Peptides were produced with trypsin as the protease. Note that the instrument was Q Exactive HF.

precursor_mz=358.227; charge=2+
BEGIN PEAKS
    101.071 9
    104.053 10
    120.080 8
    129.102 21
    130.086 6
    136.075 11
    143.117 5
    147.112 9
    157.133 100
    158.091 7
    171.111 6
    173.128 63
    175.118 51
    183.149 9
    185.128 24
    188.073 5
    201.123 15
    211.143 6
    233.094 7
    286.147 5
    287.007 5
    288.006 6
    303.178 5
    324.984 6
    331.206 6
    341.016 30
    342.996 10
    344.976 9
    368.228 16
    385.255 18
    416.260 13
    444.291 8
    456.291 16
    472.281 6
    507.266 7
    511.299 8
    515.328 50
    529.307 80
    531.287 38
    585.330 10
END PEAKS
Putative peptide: TVALVGR, probable
Modifications: none
Formula: C31H58N10O9
Explained intensity: 28%
Backbone bonds with an ion: 4 of 6
Neutral mass: 714.439 Da
Order not shown by the fragments: T1-V2, V5-G6
Identified fragments: y_1 +R 175.118, y_3 +VG 331.206, y_4 +L 444.291, y_5 +A 515.328, b_2 +TV 201.123, y_1-NH3 158.091, a_2 173.128